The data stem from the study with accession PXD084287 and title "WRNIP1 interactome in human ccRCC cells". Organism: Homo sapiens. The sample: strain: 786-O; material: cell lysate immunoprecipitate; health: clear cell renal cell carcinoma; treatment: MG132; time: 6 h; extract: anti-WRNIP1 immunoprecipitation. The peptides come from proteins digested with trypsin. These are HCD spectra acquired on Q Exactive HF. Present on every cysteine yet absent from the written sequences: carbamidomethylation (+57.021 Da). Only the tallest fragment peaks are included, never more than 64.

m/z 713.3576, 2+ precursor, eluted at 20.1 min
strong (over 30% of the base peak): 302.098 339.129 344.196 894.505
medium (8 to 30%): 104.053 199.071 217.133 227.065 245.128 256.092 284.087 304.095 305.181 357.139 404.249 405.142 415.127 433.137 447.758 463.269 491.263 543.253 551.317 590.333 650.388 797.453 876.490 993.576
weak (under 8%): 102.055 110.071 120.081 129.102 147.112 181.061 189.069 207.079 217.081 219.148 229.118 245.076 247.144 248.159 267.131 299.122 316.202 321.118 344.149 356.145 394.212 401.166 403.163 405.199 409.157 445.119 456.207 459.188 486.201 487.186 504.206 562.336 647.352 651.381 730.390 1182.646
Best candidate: EDGMVPFVFVGTK
Confidence: 0.99
PTMs: none | Molecular formula: C66H100N14O19S | Monoisotopic mass: 1424.7010 Da | Explained intensity: 70% | Bonds covered: 11 of 12 | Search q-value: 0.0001 | Protein: RNA-binding protein FXR1 (FXR1, P51114) | Measured neutral mass: 1424.701 Da | Order not shown by the fragments: E1-D2
Fragment matches:
- 147.112: y1
- 248.159: y2
- 305.181: y3
- 404.249: y4
- 551.317: y5
- 650.388: y6
- 797.453: y7
- 894.505: y8
- 447.758: y8++
- 993.576: y9
- 245.076: b2
- 302.098: b3
- 433.137: b4
- 129.102: y1-H2O
- 876.490: y8-H2O
- 227.065: b2-H2O
- 284.087: b3-H2O
- 415.127: b4-H2O
- 102.055: a1
- 217.081: a2
- 405.142: a4
- 189.069: GM internal
- 217.133: PF-CO internal
- 219.148: FV-CO internal
- 245.128: PF internal
- 247.144: FV internal
- 304.095: DGM internal
- 344.196: VPF internal
- 394.212: FVF internal
- 403.163: DGMV internal
- 491.263: PFVF internal
- 590.333: PFVFV internal
- 647.352: PFVFVG internal
- 104.053: immonium M
- 120.081: immonium F